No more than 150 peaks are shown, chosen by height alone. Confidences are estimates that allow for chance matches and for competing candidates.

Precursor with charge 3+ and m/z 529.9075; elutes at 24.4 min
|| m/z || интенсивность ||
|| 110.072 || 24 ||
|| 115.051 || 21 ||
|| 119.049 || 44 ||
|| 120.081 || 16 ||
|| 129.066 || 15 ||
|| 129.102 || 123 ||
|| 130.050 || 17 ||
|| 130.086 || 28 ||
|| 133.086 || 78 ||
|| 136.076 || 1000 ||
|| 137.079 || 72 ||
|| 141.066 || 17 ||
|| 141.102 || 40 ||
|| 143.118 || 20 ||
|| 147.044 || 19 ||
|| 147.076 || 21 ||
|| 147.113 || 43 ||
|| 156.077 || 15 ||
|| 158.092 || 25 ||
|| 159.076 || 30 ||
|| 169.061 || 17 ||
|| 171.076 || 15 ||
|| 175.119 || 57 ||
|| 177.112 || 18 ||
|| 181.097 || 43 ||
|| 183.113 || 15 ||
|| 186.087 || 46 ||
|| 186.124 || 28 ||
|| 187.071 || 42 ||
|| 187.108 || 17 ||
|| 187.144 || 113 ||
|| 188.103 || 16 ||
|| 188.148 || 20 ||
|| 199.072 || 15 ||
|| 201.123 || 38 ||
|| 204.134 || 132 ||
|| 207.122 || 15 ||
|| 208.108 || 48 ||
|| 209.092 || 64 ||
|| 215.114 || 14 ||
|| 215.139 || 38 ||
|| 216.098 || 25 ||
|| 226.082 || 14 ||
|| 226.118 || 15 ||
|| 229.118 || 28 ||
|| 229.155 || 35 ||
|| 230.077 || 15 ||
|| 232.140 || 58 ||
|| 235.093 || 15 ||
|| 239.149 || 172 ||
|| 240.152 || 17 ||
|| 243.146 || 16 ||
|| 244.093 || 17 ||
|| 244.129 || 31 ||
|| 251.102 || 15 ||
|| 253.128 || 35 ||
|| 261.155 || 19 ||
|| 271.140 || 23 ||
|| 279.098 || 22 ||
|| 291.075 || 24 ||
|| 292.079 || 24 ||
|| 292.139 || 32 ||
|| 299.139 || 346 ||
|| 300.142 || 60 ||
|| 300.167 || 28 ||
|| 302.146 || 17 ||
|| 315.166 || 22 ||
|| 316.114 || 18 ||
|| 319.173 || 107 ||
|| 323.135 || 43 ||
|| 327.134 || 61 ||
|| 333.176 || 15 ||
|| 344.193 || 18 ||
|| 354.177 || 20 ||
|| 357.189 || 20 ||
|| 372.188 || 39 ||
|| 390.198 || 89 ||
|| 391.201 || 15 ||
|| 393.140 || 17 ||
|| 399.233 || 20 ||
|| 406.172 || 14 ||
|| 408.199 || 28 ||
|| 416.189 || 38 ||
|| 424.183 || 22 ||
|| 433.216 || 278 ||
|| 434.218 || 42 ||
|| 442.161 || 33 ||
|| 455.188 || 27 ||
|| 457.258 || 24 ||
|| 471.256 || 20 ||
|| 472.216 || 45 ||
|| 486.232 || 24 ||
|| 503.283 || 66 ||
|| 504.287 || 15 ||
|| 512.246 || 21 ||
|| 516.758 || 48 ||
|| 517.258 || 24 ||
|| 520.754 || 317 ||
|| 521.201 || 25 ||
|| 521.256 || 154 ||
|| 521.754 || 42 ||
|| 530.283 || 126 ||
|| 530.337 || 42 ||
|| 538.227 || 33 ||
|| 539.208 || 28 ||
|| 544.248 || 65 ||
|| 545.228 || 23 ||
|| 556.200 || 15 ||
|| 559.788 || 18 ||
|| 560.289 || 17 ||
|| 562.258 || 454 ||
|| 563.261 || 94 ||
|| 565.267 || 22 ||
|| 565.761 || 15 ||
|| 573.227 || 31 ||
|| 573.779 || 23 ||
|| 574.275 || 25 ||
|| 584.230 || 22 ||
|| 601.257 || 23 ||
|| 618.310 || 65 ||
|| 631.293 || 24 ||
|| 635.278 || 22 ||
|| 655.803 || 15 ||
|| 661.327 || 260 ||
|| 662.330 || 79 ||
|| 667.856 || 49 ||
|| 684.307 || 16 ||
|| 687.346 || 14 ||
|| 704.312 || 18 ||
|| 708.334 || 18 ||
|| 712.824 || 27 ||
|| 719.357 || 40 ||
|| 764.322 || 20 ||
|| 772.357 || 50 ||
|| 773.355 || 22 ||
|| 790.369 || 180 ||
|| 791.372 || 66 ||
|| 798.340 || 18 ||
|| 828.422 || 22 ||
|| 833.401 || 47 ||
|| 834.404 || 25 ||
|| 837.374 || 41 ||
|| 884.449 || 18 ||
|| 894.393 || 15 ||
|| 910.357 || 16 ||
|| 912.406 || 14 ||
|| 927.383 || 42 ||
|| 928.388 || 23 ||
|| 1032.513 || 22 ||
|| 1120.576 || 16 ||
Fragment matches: y1 = 175.119; y2 = 232.140; y3 = 319.173; y4 = 433.216; y5 = 562.258; y6 = 661.327; y7 = 790.369; y8 = 1032.513; y8 2+ = 516.758; y9 2+ = 573.779; y10 2+ = 631.293; y11 2+ = 712.824; b2 = 327.134; b3 = 442.161; b4 = 556.200; b5 = 798.340; b6 = 927.383; b9 2+ = 635.278; y1-NH3 = 158.092; y2-NH3 = 215.114; y3-NH3 = 302.146; y4-NH3 = 416.189; y4-H2O 2+ = 208.108; y5-H2O = 544.248; y5-NH3 = 545.228; y7-H2O = 772.357; y9-NH3 2+ = 565.267; y11-NH3 2+ = 704.312; b6-NH3 = 910.357; b6-H2O 2+ = 455.188; a2 = 299.139; int(EV-CO) = 201.123; int(EN-CO) = 216.098; int(EN-H2O) = 226.082; int(EV) = 229.118; int(DN) = 230.077; int(EN) = 244.093; int(YD-CO) = 251.102; int(YD) = 279.098; int(K(+114.04)E-CO) = 344.193; int(K(+114.04)E-H2O) = 354.177; int(NK(+114.04)) = 357.189; int(K(+114.04)E) = 372.188; int(YDN) = 393.140; int(K(+114.04)EV) = 471.256; int(DNK(+114.04)) = 472.216; int(NK(+114.04)E) = 486.232; int(DNK(+114.04)E) = 601.257; immonium Y = 136.076; immonium Y M+1 = 137.079; a2 M+1 = 300.142; y4 M+1 = 434.218; y8 2+ M+1 = 517.258; y5 M+1 = 563.261; y9 2+ M+1 = 574.275; y6 M+1 = 662.330; y7-H2O M+1 = 773.355; y7 M+1 = 791.372; b6 M+1 = 928.388
Peptide: YYDNK(+114.04)EVENSGR
P(correct): 99%
Modifications: a diglycine remnant of ubiquitin on K5
Theoretical neutral mass: 1586.6961 Da
Share of listed intensity explained: 56%
Cleavages seen: 11 of 11
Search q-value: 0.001
Protein: Disorganized muscle protein 1 (dim-1, Q18066)
Position in protein: 356-367
Organism: Caenorhabditis elegans
Measured neutral mass: 1586.701 Da
Cleavage: one end was not made by the enzyme
Stretches of unproven order: none

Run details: The sample was prepared from Caenorhabditis elegans. Study of how proteasome loss changes ubiquitinated peptides in young adult Caenorhabditis elegans. Day-5 adult worms were fed control vector RNAi or rpn-6 RNAi, and diGly-modified peptides were enriched and quantified label-free. Conditions of this sample: material: whole worms; genotype: wild type; time: day 5 of adulthood; extract: diGly (K-ε-GG) peptide enrichment; treatment: rpn-6 RNAi. The digestion used trypsin. The instrument was Q Exactive HF, and the fragmentation method was HCD.